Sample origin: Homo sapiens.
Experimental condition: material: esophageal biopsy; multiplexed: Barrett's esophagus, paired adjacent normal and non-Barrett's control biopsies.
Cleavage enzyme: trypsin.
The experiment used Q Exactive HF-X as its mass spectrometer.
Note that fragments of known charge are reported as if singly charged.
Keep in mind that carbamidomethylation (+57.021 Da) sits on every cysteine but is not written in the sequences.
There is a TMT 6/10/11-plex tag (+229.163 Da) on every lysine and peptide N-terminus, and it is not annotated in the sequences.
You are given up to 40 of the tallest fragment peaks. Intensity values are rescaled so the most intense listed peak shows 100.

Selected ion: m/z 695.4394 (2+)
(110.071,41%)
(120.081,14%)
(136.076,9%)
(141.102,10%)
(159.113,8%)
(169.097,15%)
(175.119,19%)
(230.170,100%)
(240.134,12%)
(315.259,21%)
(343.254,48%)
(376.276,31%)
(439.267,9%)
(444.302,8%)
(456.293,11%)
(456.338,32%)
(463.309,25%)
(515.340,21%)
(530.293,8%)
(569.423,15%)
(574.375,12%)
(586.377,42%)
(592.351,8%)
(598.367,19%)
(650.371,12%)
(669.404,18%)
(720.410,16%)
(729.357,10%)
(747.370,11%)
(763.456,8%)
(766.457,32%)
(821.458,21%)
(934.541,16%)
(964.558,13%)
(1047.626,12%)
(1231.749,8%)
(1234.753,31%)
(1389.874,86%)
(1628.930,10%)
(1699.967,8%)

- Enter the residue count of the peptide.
  It has 9 residues.

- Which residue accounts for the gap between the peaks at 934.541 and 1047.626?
  It works out to 113.085, which fits leucine or isoleucine (L/I) (residue mass 113.084).

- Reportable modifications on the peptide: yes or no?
  No, nothing to report.

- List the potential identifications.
  LILTGAESK
Reliability: almost certain, 99%

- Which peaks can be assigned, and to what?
  whole tag	230.170
a1	315.259
b1	343.254
y1	376.276
b2	456.338
y2	463.309
b3	569.423
y3	592.351
y5	720.410
y6	821.458
y7	934.541
y8	1047.626
prec	1389.874

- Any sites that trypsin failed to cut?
  Missed sites: 0.

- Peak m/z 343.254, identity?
  The ion b1 gives the peak at m/z 343.254; it corresponds to the first residue (L), charge 1+.